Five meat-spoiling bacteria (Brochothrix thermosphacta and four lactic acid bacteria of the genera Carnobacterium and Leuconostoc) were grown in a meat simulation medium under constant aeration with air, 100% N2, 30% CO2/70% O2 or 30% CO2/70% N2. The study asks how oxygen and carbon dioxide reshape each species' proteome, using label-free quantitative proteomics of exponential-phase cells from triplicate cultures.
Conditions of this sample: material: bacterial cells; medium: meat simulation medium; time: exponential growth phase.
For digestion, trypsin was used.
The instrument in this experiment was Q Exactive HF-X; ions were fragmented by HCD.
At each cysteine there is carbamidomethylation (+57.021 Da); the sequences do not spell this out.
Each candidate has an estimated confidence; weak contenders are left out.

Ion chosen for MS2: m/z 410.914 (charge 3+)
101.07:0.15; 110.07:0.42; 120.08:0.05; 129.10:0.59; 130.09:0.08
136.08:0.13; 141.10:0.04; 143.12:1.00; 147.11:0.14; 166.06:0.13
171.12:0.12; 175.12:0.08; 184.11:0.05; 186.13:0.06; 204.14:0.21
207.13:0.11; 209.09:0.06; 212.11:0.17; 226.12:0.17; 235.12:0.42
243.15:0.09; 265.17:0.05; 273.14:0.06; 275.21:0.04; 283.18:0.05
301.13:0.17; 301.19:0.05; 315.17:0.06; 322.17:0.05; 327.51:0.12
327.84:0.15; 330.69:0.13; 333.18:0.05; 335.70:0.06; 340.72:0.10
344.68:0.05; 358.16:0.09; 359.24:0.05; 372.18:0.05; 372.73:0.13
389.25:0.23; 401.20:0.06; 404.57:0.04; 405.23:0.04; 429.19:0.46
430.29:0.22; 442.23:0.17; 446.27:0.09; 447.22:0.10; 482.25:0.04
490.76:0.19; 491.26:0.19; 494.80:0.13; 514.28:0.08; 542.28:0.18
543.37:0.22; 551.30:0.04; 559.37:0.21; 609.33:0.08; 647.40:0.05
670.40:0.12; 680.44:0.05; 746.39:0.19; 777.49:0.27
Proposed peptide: KNPNPHLAIAR (0.99)
Modifications: none; Chemical formula: C54H91N19O14; Calculated mass: 1229.6993 Da; Share of listed intensity explained: 24%; Cleavages seen: 8 of 10; Measured neutral mass: 1229.720 Da
Peak assignments:
101.07:0.15 unknown; 110.07:0.42 immonium H; 120.08:0.05 unknown; 129.10:0.59 unknown; 130.09:0.08 unknown
136.08:0.13 unknown; 141.10:0.04 unknown; 143.12:1.00 unknown; 147.11:0.14 unknown; 166.06:0.13 unknown
171.12:0.12 unknown; 175.12:0.08 y1; 184.11:0.05 unknown; 186.13:0.06 unknown; 204.14:0.21 unknown
207.13:0.11 unknown; 209.09:0.06 unknown; 212.11:0.17 unknown; 226.12:0.17 b2-NH3; 235.12:0.42 unknown
243.15:0.09 b2; 265.17:0.05 unknown; 273.14:0.06 unknown; 275.21:0.04 unknown; 283.18:0.05 unknown
301.13:0.17 unknown; 301.19:0.05 unknown; 315.17:0.06 unknown; 322.17:0.05 unknown; 327.51:0.12 unknown
327.84:0.15 unknown; 330.69:0.13 unknown; 333.18:0.05 unknown; 335.70:0.06 unknown; 340.72:0.10 y6++
344.68:0.05 b6++; 358.16:0.09 unknown; 359.24:0.05 y3; 372.18:0.05 unknown; 372.73:0.13 unknown
389.25:0.23 y7++; 401.20:0.06 unknown; 404.57:0.04 unknown; 405.23:0.04 precursor-NH3+++; 429.19:0.46 unknown
430.29:0.22 y4; 442.23:0.17 unknown; 446.27:0.09 y8++; 447.22:0.10 unknown; 482.25:0.04 unknown
490.76:0.19 unknown; 491.26:0.19 unknown; 494.80:0.13 y9++; 514.28:0.08 unknown; 542.28:0.18 unknown
543.37:0.22 y5; 551.30:0.04 b5; 559.37:0.21 unknown; 609.33:0.08 unknown; 647.40:0.05 unknown
670.40:0.12 unknown; 680.44:0.05 y6; 746.39:0.19 unknown; 777.49:0.27 y7